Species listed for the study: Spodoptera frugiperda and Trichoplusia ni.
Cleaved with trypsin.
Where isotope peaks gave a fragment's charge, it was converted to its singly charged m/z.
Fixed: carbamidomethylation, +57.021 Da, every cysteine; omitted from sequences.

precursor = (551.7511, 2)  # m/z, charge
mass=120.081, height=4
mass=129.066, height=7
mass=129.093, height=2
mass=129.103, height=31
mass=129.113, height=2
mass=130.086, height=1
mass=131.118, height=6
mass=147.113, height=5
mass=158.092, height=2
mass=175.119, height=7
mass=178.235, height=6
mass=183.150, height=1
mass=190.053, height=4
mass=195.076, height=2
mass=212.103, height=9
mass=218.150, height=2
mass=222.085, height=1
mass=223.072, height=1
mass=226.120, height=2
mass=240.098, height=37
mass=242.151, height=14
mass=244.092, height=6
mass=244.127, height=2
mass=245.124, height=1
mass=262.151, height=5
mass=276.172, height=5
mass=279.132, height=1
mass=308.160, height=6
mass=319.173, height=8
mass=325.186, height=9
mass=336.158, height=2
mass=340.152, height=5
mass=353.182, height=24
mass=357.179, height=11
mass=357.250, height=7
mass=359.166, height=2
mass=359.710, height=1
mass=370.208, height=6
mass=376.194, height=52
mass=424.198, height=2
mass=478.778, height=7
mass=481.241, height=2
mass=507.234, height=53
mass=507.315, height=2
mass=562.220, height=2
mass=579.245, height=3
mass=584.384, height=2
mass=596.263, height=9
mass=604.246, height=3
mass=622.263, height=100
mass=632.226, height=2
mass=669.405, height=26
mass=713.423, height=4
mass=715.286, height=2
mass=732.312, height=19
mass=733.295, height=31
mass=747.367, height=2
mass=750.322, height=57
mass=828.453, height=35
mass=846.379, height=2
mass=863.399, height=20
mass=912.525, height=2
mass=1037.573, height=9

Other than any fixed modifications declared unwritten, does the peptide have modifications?
Yes, record cyclisation to pyroglutamate on the N-terminus.

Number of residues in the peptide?
10 residues.

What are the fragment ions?
129.113  imm R
158.092  y1-NH3
175.119  y1
212.103  a2
222.085  b2-H2O
223.072  b2-NH3
240.098  b2
242.151  int QL
244.092  int QD
245.124  y2-NH3
262.151  y2
319.173  y3
325.186  a3
336.158  b3-NH3
353.182  b3
357.179  int LQD
359.166  y4-NH3
370.208  int QLQ
376.194  y4
481.241  b4
507.234  y5
579.245  b5-NH3
596.263  b5
604.246  y6-H2O
622.263  y6
732.312  y7-H2O
733.295  y7-NH3
750.322  y7
846.379  y8-NH3
863.399  y8

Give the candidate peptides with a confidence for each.
[Gln->pyro-Glu]-QQLQDMGGSR
Estimated probability: 99%
Other possibilities: n/a

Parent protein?
SFRICE_005412 (SFRICE_005412, A0A2H1VZ67, Spodoptera frugiperda), residues 177 to 186; the same sequence is also encoded elsewhere (other genes: 2).

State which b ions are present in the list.
b2, b3, b4 and b5.

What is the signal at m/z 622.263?
m/z 622.263 is due to y6, that is, the last 6 residues (DMGGSR), charge 1+.

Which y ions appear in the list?
y1, y2, y3, y4, y5, y6, y7 and y8.